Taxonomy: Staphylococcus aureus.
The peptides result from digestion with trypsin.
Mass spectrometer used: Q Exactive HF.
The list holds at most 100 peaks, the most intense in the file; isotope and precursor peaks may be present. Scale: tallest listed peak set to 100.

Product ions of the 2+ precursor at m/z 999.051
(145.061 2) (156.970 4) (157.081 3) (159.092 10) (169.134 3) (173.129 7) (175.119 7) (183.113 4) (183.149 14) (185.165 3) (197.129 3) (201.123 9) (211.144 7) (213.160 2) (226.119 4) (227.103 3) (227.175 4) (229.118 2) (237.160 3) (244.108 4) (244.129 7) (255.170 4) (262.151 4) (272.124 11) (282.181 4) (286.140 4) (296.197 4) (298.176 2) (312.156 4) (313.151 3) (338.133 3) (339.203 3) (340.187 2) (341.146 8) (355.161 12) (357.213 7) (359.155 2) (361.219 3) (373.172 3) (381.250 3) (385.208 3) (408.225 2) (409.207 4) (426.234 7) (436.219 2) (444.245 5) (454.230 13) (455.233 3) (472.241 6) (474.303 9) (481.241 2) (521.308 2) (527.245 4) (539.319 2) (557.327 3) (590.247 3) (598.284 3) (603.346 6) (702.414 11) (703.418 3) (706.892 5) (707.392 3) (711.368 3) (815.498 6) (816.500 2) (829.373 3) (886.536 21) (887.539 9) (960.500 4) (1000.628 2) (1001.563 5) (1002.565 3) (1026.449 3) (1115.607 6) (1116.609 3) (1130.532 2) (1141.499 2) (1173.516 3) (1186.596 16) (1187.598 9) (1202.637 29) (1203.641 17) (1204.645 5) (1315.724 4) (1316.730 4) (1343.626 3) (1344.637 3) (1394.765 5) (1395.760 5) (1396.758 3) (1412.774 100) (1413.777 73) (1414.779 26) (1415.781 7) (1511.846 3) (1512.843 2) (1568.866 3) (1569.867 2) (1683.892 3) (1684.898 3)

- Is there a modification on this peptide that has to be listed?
  Yes: deamidation on N4.

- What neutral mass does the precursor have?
  With 1.00728 as the proton mass, (m/z − 1.00728) × 2 = 1996.087 Da.

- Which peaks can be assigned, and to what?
  175.119	y1 +R
262.151	y2 +S
361.219	y3 +V
474.303	y4 +L
603.346	y5 +E
702.414	y6 +V
815.498	y7 +I
886.536	y8 +A
1001.563	y9 +D
1115.607	y10 +N
1202.637	y11 +S
1315.724	y12 +I
1412.774	y13 +P
706.892	y13(2+)
1511.846	y14 +V
1568.866	y15 +G
1683.892	y16 +N(deam)
201.123	b2 +IS
1394.765	b14
1395.760	y13-NH3
183.113	b2-H2O
296.197	b3-H2O
173.129	a2
169.134	int. VP-CO
183.149	int. PI-CO
185.165	int. IV-CO
197.129	int. VP
211.144	int. PI
213.160	int. IV
229.118	int. LN(deam)
272.124	int. N(deam)GV
286.140	int. LN(deam)G
298.176	int. PIS
373.172	int. SLN(deam)G
385.208	int. LN(deam)GV
527.245	int. PISND
598.284	int. PISNDA
703.418	y6 iso1
707.392	y13(2+) iso1
816.500	y7 iso1
887.539	y8 iso1
1002.565	y9 iso1
1116.609	y10 iso1
1203.641	y11 iso1
1204.645	y11 iso2
1316.730	y12 iso1
1396.758	y13-NH3 iso1
1413.777	y13 iso1
1414.779	y13 iso2
1415.781	y13 iso3
1512.843	y14 iso1
1569.867	y15 iso1
1684.898	y16 iso1

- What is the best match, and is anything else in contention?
  1) ISLN(deam)GVPISNDAIVELVSR, probability 0.99

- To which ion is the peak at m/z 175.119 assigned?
  At m/z 175.119: y1, corresponding to the last residue (R), charge 1+.

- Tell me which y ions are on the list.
  y1, y2, y3, y4, y5, y6, y7, y8, y9, y10, y11, y12, y13, y14, y15 and y16.

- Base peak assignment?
  The peak at m/z 1412.774 is y13: the last 13 residues (PISNDAIVELVSR), charge 1+.